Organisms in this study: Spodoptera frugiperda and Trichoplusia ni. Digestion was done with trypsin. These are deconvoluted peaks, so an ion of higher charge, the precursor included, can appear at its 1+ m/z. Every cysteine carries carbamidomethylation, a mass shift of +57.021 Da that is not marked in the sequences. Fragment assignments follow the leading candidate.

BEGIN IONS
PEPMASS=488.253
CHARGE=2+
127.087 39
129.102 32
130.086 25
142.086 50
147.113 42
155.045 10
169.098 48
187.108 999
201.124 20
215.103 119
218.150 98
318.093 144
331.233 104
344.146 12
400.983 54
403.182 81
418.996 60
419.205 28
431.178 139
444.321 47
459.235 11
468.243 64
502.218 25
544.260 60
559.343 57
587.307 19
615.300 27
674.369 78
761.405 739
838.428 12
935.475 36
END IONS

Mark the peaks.
y1-H2O 129.10, y1-NH3 130.09, y1 147.11, a2 187.11, y2-NH3 201.12, b2 215.10, y2 218.15, int. SDD 318.09, y3 331.23, int. DDI 344.15, int. SDDI 431.18, y4 444.32, y5 559.34, y6 674.37, y7 761.41

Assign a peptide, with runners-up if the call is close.
DVSDDILAK
Match confidence: very high

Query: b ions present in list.
b2.

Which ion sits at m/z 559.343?
m/z 559.343 represents y5, namely the last 5 residues (DILAK), charge 1+.

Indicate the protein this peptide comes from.
M-phase phosphoprotein 6 (LOC113501013, A0A7E5WBI9, Trichoplusia ni), residues 103 to 111.